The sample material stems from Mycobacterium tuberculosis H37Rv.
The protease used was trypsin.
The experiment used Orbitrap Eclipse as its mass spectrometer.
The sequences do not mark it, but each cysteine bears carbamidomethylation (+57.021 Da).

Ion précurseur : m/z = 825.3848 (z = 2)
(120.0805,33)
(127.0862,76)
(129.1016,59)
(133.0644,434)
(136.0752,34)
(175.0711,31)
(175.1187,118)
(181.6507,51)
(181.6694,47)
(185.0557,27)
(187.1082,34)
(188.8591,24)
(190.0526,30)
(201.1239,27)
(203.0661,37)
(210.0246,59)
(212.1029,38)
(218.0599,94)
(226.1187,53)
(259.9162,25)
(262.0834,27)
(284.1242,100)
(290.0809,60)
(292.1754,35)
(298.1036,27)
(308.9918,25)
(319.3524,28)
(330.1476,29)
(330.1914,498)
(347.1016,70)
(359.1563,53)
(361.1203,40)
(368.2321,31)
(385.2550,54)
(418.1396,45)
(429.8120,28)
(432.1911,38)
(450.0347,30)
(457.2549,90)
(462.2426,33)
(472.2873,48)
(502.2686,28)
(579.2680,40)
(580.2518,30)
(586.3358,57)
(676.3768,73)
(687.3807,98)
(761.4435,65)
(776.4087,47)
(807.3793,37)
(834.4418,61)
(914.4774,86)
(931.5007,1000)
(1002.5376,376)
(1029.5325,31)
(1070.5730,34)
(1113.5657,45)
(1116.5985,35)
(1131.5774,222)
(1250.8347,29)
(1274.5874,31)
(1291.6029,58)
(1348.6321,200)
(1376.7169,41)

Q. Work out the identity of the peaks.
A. 175.1187 [y1], 385.2550 [y3], 472.2873 [y4], 586.3358 [y5], 687.3807 [y6], 834.4418 [y7], 931.5007 [y8], 1002.5376 [y9], 1131.5774 [y10], 1291.6029 [y11], 1348.6321 [y12], 203.0661 [b2], 359.1563 [b4], 368.2321 [y3-NH3], 914.4774 [y8-NH3], 1113.5657 [y10-H2O], 1274.5874 [y11-NH3], 185.0557 [b2-H2O], 284.1242 [b3-H2O], 175.0711 [a2], 187.1082 [internal SV], 218.0599 [internal GC], 262.0834 [internal CE-CO], 290.0809 [internal CE], 347.1016 [internal GCE], 361.1203 [internal CEA], 418.1396 [internal GCEA], 120.0805 [F immonium]

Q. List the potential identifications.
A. DSVGCEAPFTNSPLR
ID confidence: almost certain, 99%